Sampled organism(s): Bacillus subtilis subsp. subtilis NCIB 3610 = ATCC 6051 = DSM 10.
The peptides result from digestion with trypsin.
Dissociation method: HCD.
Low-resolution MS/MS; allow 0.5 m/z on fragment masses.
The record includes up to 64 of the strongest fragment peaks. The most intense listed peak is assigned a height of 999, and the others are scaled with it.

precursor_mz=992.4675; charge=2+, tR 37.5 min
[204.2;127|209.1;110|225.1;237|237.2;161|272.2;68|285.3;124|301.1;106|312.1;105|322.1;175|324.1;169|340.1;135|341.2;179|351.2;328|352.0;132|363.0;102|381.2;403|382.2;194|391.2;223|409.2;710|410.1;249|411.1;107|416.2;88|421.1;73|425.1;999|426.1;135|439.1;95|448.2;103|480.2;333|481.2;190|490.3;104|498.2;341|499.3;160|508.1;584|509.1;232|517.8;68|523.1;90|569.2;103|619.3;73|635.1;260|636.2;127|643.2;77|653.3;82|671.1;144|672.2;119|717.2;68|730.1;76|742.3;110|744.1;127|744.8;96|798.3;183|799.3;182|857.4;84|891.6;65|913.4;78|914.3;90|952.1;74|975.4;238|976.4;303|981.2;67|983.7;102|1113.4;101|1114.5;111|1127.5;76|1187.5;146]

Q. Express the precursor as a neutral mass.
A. In daltons, 1982.920, from (m/z − 1.00728) × 2.

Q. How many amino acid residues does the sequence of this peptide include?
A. 17 residues.

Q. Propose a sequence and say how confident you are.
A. {"PSSHVYAETVDYHFFGK": "99%"}

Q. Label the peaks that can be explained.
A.
204.2  y2
272.2  b3
351.2  y3
381.2  a4
391.2  b4-H2O
409.2  b4
410.1  b4 isotope
480.2  y4-H2O or a5
498.2  y4
508.1  b5
509.1  b5 isotope
635.1  y5
636.2  y5 isotope
643.2  a6
653.3  b6-H2O
671.1  b6
742.3  b7
798.3  y6
913.4  y7
1113.4  y9

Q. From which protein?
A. Glycerol kinase (glpK, P18157), residues 218 to 234.

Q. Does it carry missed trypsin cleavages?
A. Count: 0.

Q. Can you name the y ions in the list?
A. y2, y3, y4, y5, y6, y7 and y9.

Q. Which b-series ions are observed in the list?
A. b3, b4, b5, b6 and b7.